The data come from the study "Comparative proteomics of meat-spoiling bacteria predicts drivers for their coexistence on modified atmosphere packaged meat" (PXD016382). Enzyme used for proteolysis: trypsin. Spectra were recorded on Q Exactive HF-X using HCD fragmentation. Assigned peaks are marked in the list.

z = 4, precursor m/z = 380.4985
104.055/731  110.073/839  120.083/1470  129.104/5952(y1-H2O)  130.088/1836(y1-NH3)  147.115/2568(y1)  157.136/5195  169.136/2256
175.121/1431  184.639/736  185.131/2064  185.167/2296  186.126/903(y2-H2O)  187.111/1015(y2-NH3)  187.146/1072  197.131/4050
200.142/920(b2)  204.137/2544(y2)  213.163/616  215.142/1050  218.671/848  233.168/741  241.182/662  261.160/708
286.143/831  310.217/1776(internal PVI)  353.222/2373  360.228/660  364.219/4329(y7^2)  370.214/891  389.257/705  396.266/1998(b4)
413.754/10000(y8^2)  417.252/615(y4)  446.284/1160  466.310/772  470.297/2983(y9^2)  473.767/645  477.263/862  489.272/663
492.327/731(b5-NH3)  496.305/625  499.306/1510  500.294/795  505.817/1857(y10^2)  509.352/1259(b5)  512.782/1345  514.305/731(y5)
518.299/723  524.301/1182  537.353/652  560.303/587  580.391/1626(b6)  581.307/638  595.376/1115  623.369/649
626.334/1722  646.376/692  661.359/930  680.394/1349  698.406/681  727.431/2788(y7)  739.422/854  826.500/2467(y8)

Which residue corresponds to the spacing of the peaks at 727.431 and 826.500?
A difference of 99.069 is observed; it matches valine (V), residue mass 99.068.

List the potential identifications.
AKPVIAIVGRPNVGK
Certainty: high, 99%
Likely interfering peptide: IADVIHEVGGK, 3+, precursor 379.89. Ions: b2 185.13, y3 261.16, y4 360.23, y5 489.27, y6 626.33, y7 739.42